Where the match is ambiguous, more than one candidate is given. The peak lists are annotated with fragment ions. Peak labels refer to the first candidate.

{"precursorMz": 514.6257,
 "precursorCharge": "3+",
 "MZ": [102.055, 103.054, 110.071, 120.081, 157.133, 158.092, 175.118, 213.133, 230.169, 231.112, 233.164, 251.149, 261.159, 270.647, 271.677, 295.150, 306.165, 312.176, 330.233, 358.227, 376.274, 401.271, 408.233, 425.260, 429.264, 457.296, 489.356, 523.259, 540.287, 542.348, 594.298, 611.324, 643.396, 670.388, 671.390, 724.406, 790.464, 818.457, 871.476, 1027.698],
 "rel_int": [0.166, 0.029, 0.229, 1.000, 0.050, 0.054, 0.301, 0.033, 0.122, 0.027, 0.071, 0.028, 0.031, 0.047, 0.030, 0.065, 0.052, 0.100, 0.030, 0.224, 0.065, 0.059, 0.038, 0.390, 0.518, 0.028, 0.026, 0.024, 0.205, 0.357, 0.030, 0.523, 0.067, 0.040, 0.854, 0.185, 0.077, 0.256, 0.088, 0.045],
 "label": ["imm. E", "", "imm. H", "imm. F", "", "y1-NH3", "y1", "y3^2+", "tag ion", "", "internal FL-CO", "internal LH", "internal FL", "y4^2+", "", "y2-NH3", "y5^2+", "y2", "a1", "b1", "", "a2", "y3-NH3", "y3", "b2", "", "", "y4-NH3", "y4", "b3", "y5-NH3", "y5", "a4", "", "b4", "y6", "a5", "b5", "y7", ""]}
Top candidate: [TMT6plex]-QALEFLADLHR
Confidence: 0.99
Runners-up: none in contention
Error: -0.8 ppm; Bonds covered: 10 of 10; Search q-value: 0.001; Protein's organism: Nematostella vectensis

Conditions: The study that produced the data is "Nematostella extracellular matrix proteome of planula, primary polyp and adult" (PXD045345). Sample origin: Nematostella vectensis. Experimental condition: material: decellularized mesoglea (extracellular matrix). The proteins underwent trypsin digestion. Analysis was carried out on Q Exactive.